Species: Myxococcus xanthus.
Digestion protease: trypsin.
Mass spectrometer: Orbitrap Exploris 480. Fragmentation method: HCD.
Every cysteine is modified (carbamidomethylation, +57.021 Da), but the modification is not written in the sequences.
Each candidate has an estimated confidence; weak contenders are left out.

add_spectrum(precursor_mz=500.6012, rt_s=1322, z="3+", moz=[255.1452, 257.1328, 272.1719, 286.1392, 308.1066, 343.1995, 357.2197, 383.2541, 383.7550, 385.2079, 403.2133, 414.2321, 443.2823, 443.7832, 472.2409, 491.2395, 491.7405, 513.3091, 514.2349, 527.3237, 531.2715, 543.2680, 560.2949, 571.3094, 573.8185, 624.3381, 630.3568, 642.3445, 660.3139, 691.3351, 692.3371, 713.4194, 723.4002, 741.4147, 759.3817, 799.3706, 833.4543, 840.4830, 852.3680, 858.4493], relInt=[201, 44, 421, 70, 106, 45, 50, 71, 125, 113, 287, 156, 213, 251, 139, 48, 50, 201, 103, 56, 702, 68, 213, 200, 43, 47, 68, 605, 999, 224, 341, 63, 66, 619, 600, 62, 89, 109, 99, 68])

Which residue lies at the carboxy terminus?
Arginine (R)

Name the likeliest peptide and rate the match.
1) DLKDVAVVEQMPR	high

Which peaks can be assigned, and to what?
272.1719 y2, 403.2133 y3, 531.2715 y4, 660.3139 y5, 759.3817 y6, 858.4493 y7, 472.2409 b4, 571.3094 b5, 642.3445 b6, 741.4147 b7, 840.4830 b8, 255.1452 y2-NH3, 624.3381 b6-H2O, 723.4002 b7-H2O, 713.4194 a7, 286.1392 int(DVA), 343.1995 int(KDV), 385.2079 int(DVAV), 414.2321 int(KDVA)

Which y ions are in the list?
y2, y3, y4, y5, y6 and y7.

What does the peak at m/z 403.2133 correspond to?
m/z 403.2133 is identified as y3, representing the last 3 residues (MPR), charge 1+.

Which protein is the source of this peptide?
Translation initiation factor IF-3 (infC, P48516), residues 153 to 165.